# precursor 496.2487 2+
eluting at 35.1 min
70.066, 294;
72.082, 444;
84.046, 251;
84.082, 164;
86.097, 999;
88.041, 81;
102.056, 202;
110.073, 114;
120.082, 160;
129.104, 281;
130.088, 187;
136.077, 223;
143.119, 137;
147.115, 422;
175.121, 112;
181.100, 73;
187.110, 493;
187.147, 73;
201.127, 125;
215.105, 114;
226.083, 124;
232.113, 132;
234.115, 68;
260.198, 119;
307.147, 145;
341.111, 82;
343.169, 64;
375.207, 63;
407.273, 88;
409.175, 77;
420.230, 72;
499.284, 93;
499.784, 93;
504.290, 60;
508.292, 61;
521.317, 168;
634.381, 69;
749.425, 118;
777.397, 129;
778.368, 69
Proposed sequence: DVEDILC(+57.02)K, very likely
PTMs: carbamidomethylation on C7
Formula: C41H70N10O16S
Matched intensity: 56%
Bonds covered: 4 of 7
Source protein: TBC1 domain family member 15 (TBC1D15, Q8TC07)
Precursor neutral mass: 990.483 Da
Termini: one end was not made by the enzyme
Order taken from the database: D1-V2, E3-I5
Fragment ions: [(147.115, "y(1)"), (307.147, "y(2)"), (420.230, "y(3)"), (215.105, "b(2)"), (129.104, "y(1)-18"), (130.088, "y(1)-17"), (88.041, "a(1)"), (187.110, "a(2)"), (72.082, "V immonium"), (84.046, "E-18 immonium"), (84.082, "K-17 immonium"), (86.097, "L/I immonium"), (102.056, "E immonium")]

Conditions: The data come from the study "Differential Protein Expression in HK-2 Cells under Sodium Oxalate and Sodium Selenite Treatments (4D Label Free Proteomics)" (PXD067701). The origin of the sample is Homo sapiens. Recorded for this sample: strain: HK-2; material: cells. The peptides result from digestion with trypsin. Instrument: Q Exactive, HCD.